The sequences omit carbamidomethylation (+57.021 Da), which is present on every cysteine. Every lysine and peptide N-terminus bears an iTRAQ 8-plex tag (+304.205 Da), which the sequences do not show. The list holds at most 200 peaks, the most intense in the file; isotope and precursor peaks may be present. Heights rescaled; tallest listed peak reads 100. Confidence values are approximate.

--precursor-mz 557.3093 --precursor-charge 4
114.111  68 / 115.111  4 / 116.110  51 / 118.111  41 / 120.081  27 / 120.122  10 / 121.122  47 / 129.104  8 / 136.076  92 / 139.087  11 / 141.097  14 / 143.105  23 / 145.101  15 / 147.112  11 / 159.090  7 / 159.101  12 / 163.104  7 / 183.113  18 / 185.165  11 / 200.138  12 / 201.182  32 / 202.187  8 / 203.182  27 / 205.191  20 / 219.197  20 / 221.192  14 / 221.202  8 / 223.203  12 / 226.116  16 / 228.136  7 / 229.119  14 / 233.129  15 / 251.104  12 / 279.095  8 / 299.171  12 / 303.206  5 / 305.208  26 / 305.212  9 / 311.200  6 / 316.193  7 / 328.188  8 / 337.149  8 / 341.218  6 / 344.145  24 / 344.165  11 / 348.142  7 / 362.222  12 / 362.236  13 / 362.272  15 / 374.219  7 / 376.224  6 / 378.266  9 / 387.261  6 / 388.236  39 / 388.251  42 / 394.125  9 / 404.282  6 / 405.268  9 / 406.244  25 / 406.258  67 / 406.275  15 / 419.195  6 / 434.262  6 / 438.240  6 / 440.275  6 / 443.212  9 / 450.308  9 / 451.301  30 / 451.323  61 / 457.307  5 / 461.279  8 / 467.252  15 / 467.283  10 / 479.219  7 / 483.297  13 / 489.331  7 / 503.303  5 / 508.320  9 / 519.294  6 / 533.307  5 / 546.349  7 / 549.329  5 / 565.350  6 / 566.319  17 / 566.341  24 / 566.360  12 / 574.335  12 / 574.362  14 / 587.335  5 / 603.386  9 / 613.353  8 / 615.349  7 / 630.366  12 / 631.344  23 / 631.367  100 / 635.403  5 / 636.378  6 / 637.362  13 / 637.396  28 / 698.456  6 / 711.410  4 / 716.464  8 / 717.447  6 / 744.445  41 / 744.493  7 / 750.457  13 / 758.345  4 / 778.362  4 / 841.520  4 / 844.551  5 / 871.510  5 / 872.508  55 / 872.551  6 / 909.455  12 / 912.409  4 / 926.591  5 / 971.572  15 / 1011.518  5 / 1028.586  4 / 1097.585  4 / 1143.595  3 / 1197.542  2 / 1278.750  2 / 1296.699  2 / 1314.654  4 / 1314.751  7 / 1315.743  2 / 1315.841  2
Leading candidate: TPAGLQVLNDYLADK
ID confidence: very likely
Modifications: only the fixed ones
Error: -19.6 ppm
Explained intensity: 41%
Bonds covered: 10 of 14
Taxon: Felis catus
Observed mass: 2225.208 Da
Residues the ladder does not order: L8-Y11, L12-A13
Peak labels: 631.37 is b(4), 136.08 is immonium Y, 114.11 is reporter ion, 406.26 is b(1), 451.32 is y(1), 872.51 is b(6), 116.11 is reporter ion, 121.12 is reporter ion, 744.45 is b(5), 118.11 is reporter ion, 566.34 is y(2), 226.12 is PAG internal, 971.57 is b(7), 750.46 is y(4), 574.34 is b(3), 299.17 is GLQ internal, 120.12 is reporter ion, 305.21 is intact tag, 378.27 is a(1), 613.35 is b(4)-H2O, 546.35 is a(3), 341.22 is LQV internal, 503.30 is b(2), 1011.52 is y(6)-NH3, 115.11 is reporter ion, 1296.70 is b(10)-NH3

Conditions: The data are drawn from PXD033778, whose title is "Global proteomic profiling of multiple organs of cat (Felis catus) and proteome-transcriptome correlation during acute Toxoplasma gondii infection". Sample from Felis catus. Experimental condition: time: 7 days post-infection. Digest: trypsin. The instrument in this experiment was TripleTOF 5600.